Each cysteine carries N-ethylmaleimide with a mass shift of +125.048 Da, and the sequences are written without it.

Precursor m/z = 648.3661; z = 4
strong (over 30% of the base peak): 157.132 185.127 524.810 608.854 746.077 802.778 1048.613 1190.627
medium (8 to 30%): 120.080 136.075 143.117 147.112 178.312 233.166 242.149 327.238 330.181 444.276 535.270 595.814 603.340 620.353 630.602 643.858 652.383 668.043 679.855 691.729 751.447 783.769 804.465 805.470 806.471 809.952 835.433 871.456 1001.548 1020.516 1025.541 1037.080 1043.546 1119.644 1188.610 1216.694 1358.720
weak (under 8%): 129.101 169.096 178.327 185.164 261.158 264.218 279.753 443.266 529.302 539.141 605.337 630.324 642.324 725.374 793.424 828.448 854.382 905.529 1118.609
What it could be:
1. ALGLYANIRPASFPAPSLVAHSPLK (confident, 99%)
Molecular formula: C121H192N32O31
Mass error: -3.0 ppm
Explained intensity: 67%
Bonds covered: 14 of 24
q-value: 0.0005
Neutral mass: 2589.435 Da
Order not shown by the fragments: N7-R9, P10-F13, P16-L18, A20-H21, S22-L24
Fragment assignments: [(120.080, "immonium F"), (129.101, "y1-H2O"), (136.075, "immonium Y"), (147.112, "y1"), (157.132, "a2"), (169.096, "int(PA)"), (185.127, "b2"), (242.149, "b3"), (444.276, "y4"), (524.810, "y10^2"), (605.337, "b12-H2O^2"), (608.854, "y12^2"), (630.602, "y24^4"), (643.858, "parent-H2O^4"), (652.383, "y6"), (668.043, "y19^3"), (691.729, "y20^3"), (746.077, "y21^3"), (751.447, "y7"), (783.769, "y22^3"), (802.778, "y23^3"), (809.952, "y16^2"), (1001.548, "y19^2"), (1037.080, "y20^2"), (1048.613, "y10"), (1118.609, "y21^2"), (1119.644, "y11"), (1216.694, "y12")]

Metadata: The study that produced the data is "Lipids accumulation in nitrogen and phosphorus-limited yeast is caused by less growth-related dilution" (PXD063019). The study's record names Yarrowia lipolytica and Rhodotorula toruloides. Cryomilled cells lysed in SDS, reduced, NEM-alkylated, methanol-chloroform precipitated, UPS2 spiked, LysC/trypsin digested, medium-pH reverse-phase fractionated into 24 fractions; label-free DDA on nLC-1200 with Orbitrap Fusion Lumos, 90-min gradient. Conditions of this sample: strain: IFO0880; material: cells; method: label-free data-dependent acquisition, Orbitrap Fusion Lumos. The digest was prepared with trypsin. Fragmentation | HCD.